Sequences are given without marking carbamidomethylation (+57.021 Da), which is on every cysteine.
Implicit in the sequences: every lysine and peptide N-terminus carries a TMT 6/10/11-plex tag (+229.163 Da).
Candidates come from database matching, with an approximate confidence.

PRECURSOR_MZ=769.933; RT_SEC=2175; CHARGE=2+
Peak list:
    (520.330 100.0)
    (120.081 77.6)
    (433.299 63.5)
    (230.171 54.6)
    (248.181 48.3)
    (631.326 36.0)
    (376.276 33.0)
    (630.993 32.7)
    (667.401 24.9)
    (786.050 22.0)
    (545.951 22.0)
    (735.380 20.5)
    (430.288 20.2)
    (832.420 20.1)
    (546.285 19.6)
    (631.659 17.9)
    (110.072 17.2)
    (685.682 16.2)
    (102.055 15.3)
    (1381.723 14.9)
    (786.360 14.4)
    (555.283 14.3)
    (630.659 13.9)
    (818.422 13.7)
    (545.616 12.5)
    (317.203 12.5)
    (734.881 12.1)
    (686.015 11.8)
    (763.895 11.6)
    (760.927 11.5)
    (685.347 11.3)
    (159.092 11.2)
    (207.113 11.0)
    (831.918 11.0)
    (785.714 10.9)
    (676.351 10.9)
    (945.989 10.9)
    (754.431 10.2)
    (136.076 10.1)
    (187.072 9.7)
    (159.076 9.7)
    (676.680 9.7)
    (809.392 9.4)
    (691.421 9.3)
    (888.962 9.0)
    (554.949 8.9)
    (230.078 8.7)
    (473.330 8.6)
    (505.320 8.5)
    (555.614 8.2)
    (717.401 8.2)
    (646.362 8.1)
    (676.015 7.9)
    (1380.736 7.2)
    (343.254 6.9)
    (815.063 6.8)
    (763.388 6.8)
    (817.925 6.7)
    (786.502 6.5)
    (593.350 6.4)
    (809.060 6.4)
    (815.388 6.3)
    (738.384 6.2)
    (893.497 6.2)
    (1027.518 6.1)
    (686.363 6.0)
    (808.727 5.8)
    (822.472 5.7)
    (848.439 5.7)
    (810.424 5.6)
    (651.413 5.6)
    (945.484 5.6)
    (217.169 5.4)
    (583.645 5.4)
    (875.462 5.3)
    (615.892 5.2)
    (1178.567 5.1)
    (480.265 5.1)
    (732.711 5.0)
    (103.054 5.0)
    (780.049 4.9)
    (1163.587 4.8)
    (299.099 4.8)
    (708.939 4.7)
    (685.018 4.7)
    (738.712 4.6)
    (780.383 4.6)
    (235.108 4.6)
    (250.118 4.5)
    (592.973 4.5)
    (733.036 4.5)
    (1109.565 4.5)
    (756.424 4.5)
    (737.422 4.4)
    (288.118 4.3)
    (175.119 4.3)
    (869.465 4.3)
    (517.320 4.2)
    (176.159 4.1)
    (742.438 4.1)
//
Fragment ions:
  376.276 y1
  505.320 y2
  691.421 y4
  893.497 y6
  1109.565 y8
  317.203 b1
  430.288 b2
  517.320 b3
  646.362 b4
  717.401 b5
  848.439 b6
  1163.587 b9
  546.285 y8-H2O++
  760.927 parent-H2O++
  102.055 Imm-E
  230.171 whole tag
Hits:
* SLSEAMSVEK (prob. 0.90)
Modifications: only the fixed ones
Calculated mass: 1537.8427 Da
Share of listed intensity explained: 18%
Bond coverage: 8 of 9
Taxon: Rattus norvegicus
Neutral mass: 1537.851 Da

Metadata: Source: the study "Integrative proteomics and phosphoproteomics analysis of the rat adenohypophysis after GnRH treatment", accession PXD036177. The biological material was derived from Rattus norvegicus. Experimental condition: material: adenohypophysis; multiplexed conditions: negative control and GnRH (gonadorelin) treated. The protease used was trypsin. Instrument used: Q Exactive HF. Fragmentation used: HCD.